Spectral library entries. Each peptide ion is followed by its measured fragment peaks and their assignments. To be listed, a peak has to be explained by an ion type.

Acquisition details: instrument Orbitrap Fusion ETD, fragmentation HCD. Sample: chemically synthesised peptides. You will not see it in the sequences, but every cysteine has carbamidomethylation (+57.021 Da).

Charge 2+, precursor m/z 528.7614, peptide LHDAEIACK
102.055  26 = immonium E
110.071  114 = immonium H
129.102  168 = y1-H2O
130.086  39 = y1-NH3
133.043  39 = immonium C(cam)
147.113  116 = y1
185.129  20 = IA internal
223.155  147 = a2
251.150  551 = b2
307.142  204 = y2
316.113  27 = DAE internal
366.178  99 = b3
378.181  142 = y3
472.218  999 = y8 2+
491.270  44 = y4
519.755  99 = p-H2O 2+
520.248  94 = p-NH3 2+
566.253  95 = b5
620.310  34 = y5
691.341  185 = y6
750.374  85 = b7
806.370  673 = y7
910.402  31 = b8
Confidence: 99%

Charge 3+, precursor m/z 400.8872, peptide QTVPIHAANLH
101.071  70 = a1
110.071  999 = immonium H
156.076  742 = y1
169.134  20 = VP-CO internal
173.128  102 = TV-CO internal
183.149  309 = PI-CO internal
197.128  33 = VP internal
201.123  56 = TV internal
209.103  66 = HA internal
211.143  75 = PI internal
212.103  66 = b2-H2O
213.086  33 = b2-NH3
219.113  18 = y4-NH3 2+
251.149  77 = y2-H2O
257.124  87 = AAN internal
269.162  116 = y2
291.496  182 = y8 3+
299.170  25 = ANL internal
311.171  153 = b3-H2O
329.685  145 = b6-H2O 2+
331.671  718 = y6 2+
348.202  95 = PIH internal
365.203  87 = b7-H2O 2+
366.179  19 = y3-NH3
370.208  32 = AANL internal
383.202  62 = y3
388.213  94 = y7 2+
394.182  29 = HAAN internal
394.883  152 = p-H2O 3+
408.227  76 = b4-H2O
419.239  33 = PIHA internal
436.739  409 = y8 2+
454.238  155 = y4
457.743  143 = b9-H2O 2+
486.269  75 = y9 2+
521.306  222 = b5-H2O
525.277  357 = y5
604.317  87 = PIHAAN internal
662.335  309 = y6
775.419  21 = y7
872.471  62 = y8
Confidence: 99%

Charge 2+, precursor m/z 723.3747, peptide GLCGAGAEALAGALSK
129.102  187 = y1-H2O
130.086  50 = y1-NH3
133.043  585 = immonium C(cam)
143.117  260 = a2
147.112  240 = y1
171.112  68 = b2
173.129  54 = LS-CO internal
201.123  58 = LS internal
218.058  97 = CG internal
234.145  138 = y2
289.095  236 = CGA internal
331.143  203 = b3
346.118  159 = CGAG internal
347.229  83 = y3
418.264  74 = y4
431.208  202 = a5
459.202  62 = b5
475.288  334 = y5
546.328  293 = y6
569.245  80 = b7-H2O
629.319  97 = y14-H2O 2+
629.801  63 = y14-NH3 2+
638.326  300 = y14 2+
659.406  196 = y7
714.361  97 = p-H2O 2+
730.444  260 = y8
859.493  407 = y9
930.539  287 = y10
987.543  999 = y11
1058.572  227 = y12
1115.605  672 = y13
1275.613  80 = y14
Confidence: 99%

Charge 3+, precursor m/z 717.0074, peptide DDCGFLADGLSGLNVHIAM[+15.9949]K
110.071  169 = immonium H
120.081  385 = immonium F
129.102  276 = y1-H2O
130.086  76 = y1-NH3
133.043  618 = immonium C(cam)
147.112  253 = y1
157.134  84 = LA-CO internal
185.128  144 = LA internal
200.139  69 = LN-CO internal
201.124  74 = LS internal
203.066  216 = a2
205.097  75 = GF internal
218.059  306 = CG internal
228.134  71 = LN internal
231.061  486 = b2
233.165  157 = FL-CO internal
244.093  255 = ADG internal
258.144  75 = GLS internal
261.159  143 = FL internal
276.064  88 = DC internal
276.134  76 = y2-H2O
286.139  85 = DGL internal
294.148  219 = y2
301.188  145 = y3-CH4SO
318.181  213 = GFL internal
357.176  250 = LADG internal
365.128  572 = CGF internal
365.186  599 = y3
391.091  430 = b3
430.103  135 = b4-H2O
448.112  404 = b4
478.270  236 = y4
499.778  134 = y9 2+
511.294  78 = y10-CH4SO 2+
543.290  427 = y10 2+
567.185  329 = a5
577.169  69 = b5-H2O
595.178  400 = b5
615.332  573 = y5
628.344  519 = y12 2+
685.859  540 = y13 2+
689.370  180 = y14-CH4SO 2+
708.259  79 = b6
712.872  74 = y14-NH3 2+
714.401  251 = y6
721.380  999 = y14 2+
745.916  85 = y15-CH4SO 2+
764.439  188 = y7-CH4SO
777.919  629 = y15 2+
778.420  687 = y15 2+ isotope
828.434  456 = y7
847.955  65 = y17-CH4SO 2+
851.454  184 = y16 2+
870.957  68 = y17-H2O 2+
879.966  438 = y17 2+
934.545  286 = y9-CH4SO
998.544  541 = y9
1021.582  357 = y10-CH4SO
1085.578  898 = y10
1255.679  230 = y12
1370.697  70 = y13
1441.738  73 = y14
Confidence: 99%

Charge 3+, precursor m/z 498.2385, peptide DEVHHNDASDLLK
102.055  81 = immonium E
110.071  565 = immonium H
129.102  835 = y1-H2O
130.086  543 = y1-NH3
147.113  999 = y1
201.124  107 = EV-CO internal
209.140  68 = VH-CO internal
217.082  925 = a2
229.118  74 = EV internal
237.135  320 = VH internal
245.076  802 = b2
260.196  140 = y2
316.151  75 = a3
373.282  265 = y3
424.169  437 = b7 2+
459.686  83 = b8 2+
481.198  99 = b4
492.248  274 = p-H2O 3+
492.565  139 = p-NH3 3+
506.756  469 = y9 2+
551.717  85 = b10-H2O 2+
552.213  111 = b10-NH3 2+
560.718  862 = b10 2+
566.775  80 = y10-NH3 2+
575.288  550 = y10 2+
575.788  558 = y10 2+ isotope
617.263  124 = b11 2+
618.268  137 = b5
624.824  401 = y11 2+
625.318  207 = y11 2+ isotope
646.373  267 = y6
689.337  107 = y12 2+
875.448  121 = y8
1012.506  294 = y9
1120.424  129 = b10
Confidence: 99%